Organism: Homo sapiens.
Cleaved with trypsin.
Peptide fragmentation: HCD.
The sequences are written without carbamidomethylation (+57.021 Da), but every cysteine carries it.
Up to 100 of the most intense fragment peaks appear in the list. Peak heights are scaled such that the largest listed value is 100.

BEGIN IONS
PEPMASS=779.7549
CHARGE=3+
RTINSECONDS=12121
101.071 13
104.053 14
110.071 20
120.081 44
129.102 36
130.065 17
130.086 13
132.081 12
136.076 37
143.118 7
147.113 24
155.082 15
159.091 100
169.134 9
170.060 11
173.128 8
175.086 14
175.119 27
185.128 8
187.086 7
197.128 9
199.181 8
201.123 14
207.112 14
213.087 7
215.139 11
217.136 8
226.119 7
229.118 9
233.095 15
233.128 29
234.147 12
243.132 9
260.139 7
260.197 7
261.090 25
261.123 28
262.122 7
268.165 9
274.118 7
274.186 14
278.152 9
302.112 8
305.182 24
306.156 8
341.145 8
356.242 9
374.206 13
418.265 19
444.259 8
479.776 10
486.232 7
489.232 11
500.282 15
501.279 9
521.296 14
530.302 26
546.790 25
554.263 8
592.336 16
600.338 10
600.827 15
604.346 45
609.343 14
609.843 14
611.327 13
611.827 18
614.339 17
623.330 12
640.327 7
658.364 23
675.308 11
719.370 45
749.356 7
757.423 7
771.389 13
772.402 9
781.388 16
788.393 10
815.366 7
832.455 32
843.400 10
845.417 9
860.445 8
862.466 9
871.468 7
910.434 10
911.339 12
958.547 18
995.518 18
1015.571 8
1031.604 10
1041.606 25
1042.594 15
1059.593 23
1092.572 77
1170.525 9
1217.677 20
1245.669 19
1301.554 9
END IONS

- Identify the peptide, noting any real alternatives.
    AKRPGIYTATWPYLN(+0.98)WIASK (firm, 99%)

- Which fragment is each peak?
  [(147.11, "y1"), (234.15, "y2"), (305.18, "y3"), (418.27, "y4"), (604.35, "y5"), (719.37, "y6"), (832.46, "y7"), (995.52, "y8"), (1092.57, "y9"), (546.79, "y9^2"), (356.24, "b3"), (444.26, "b8^2"), (958.55, "b9"), (479.78, "b9^2"), (1059.59, "b10"), (530.30, "b10^2"), (1245.67, "b11"), (129.10, "y1-H2O"), (130.09, "y1-NH3"), (201.12, "y4-NH3^2"), (521.30, "b10-H2O^2"), (614.34, "b11-H2O^2"), (1031.60, "a10"), (1217.68, "a11"), (268.17, "internal PGI"), (374.21, "internal PYL"), (486.23, "internal N(+0.98)WIA"), (489.23, "internal PYLN(+0.98)"), (788.39, "internal PYLN(+0.98)WI"), (136.08, "immonium Y"), (159.09, "immonium W")]